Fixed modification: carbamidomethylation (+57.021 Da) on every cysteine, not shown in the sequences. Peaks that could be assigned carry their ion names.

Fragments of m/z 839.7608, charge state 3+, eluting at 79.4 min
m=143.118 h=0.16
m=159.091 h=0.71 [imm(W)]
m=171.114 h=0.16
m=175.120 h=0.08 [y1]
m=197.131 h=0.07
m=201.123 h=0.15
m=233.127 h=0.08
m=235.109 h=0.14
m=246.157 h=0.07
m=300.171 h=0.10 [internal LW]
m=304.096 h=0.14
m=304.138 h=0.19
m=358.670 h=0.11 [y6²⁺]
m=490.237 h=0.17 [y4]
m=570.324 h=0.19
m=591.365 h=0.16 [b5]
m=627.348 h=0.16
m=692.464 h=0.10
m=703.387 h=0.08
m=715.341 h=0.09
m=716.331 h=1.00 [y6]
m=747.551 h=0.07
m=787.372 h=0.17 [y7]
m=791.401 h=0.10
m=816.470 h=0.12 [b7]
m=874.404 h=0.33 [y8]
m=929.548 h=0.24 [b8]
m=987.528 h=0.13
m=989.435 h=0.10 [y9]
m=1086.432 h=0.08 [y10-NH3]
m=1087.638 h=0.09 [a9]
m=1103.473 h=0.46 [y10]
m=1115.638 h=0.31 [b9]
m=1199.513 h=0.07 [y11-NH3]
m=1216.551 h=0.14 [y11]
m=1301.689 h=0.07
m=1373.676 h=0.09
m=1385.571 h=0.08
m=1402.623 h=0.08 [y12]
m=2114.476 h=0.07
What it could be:
#1 ILLHNPQLWWLNDSAPESNNR - confident, 99%
PTMs: none | Calculated mass: 2516.2561 Da | Precursor error: +1.8 ppm | Explained intensity: 66% | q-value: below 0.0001 | Protein: NEDD8 ultimate buster 1 (NUB1, Q8MJ87) | Taxon: Bos taurus | Residues the ladder does not order: I1-N5, P6-Q7, P16-E17, S18-N20

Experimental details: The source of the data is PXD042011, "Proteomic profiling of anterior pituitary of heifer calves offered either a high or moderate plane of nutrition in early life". The biological material was derived from Bos taurus. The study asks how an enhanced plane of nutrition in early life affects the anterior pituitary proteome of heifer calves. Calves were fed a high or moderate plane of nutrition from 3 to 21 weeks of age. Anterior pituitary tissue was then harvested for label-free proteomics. Protease: trypsin. The fragmentation method was HCD, and the measurements were made on Q Exactive HF.